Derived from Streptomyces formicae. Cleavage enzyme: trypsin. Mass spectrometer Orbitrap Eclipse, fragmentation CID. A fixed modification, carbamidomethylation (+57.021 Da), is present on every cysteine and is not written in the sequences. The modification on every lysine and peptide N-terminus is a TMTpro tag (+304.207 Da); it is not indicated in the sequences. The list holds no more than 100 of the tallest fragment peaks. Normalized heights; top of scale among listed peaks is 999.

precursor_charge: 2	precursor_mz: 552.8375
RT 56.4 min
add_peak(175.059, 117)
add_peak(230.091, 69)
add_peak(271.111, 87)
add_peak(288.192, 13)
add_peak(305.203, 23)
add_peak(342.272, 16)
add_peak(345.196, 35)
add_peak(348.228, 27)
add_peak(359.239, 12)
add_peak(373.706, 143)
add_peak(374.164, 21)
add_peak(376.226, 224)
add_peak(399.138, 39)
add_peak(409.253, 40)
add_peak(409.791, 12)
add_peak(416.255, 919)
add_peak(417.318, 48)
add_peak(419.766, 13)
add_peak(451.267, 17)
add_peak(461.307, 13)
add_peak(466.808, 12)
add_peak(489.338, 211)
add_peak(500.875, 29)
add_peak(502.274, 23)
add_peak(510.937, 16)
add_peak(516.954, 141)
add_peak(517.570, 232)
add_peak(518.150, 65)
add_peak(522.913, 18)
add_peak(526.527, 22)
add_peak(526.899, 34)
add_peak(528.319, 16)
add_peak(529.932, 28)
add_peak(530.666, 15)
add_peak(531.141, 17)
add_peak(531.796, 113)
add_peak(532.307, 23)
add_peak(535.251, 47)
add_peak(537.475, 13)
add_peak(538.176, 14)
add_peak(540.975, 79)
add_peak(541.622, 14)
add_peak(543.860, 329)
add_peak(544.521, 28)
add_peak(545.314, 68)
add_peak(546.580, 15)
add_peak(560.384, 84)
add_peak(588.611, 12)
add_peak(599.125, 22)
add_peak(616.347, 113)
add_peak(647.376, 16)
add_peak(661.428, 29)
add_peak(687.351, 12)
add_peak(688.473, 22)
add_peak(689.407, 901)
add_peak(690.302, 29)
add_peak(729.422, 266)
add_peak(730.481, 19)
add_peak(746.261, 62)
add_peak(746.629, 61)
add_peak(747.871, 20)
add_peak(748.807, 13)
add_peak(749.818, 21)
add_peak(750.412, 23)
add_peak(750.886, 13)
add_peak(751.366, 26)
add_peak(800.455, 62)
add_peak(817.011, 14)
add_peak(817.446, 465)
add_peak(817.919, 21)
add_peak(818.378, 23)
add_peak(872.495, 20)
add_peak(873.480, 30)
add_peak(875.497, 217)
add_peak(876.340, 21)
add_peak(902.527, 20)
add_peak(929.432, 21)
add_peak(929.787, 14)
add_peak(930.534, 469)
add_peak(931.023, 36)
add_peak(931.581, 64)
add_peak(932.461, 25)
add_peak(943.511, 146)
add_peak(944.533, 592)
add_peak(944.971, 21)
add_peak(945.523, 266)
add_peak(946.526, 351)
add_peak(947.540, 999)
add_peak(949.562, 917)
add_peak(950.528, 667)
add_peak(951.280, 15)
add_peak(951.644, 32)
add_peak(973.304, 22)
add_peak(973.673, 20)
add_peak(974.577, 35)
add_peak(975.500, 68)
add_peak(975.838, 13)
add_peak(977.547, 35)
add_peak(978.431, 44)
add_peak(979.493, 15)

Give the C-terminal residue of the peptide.
Arginine, R.

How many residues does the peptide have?
Residues: 8.

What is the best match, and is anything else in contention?
ALAEGALR [probable, 95%]

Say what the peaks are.
416.255: y4, 689.407: b4, 930.534: b7, 817.446: b6, 729.422: y7, 489.338: b2, 616.347: y6, 560.384: b3, 545.314: y5, 288.192: y2, 359.239: y3

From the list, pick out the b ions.
b2, b3, b4, b6 and b7.